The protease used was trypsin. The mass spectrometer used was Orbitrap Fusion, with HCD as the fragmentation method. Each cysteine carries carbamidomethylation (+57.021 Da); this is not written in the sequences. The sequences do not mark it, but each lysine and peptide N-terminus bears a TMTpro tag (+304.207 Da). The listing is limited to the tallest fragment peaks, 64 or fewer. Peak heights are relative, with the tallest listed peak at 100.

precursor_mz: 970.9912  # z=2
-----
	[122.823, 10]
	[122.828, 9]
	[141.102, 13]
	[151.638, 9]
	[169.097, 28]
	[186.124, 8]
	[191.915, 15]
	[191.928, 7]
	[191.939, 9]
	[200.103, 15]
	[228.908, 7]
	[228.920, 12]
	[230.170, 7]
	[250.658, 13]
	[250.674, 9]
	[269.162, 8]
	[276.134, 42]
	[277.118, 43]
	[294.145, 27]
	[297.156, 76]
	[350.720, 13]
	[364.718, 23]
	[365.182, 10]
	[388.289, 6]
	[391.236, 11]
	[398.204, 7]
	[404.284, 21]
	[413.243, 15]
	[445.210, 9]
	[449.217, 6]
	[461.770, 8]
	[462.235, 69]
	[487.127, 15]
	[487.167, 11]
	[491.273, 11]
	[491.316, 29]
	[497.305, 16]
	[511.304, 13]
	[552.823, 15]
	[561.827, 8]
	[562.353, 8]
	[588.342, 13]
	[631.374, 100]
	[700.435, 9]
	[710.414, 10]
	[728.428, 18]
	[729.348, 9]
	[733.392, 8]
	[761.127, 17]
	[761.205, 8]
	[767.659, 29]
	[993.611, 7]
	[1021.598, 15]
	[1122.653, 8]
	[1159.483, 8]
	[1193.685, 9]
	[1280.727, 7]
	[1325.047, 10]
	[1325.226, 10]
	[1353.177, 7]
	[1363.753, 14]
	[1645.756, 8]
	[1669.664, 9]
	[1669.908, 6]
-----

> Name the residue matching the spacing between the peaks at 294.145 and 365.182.
Peak-to-peak difference 71.037; matches alanine (A), residue mass 71.037.

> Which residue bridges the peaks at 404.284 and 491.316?
Difference 87.032, in line with serine (S) (residue mass 87.032).

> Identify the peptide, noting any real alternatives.
VSAS[Phospho]PPPVTASTPAQF, probability 99%

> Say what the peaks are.
| m/z | ion |
|---|---|
| 276.13 | y2-H2O |
| 277.12 | y2-NH3 |
| 294.15 | y2 |
| 297.16 | int(PAQ) |
| 365.18 | y3 |
| 391.24 | int(PPPV) |
| 398.20 | int(TPAQ) |
| 404.28 | b1 |
| 445.21 | y4-NH3 |
| 462.24 | y4 |
| 491.32 | b2 |
| 562.35 | b3 |
| 631.37 | b4-H3PO4 |
| 728.43 | b5-H3PO4 |
| 729.35 | b4 |
| 1021.60 | b8-H3PO4 |
| 1122.65 | b9-H3PO4 |
| 1193.69 | b10-H3PO4 |
| 1280.73 | b11-H3PO4 |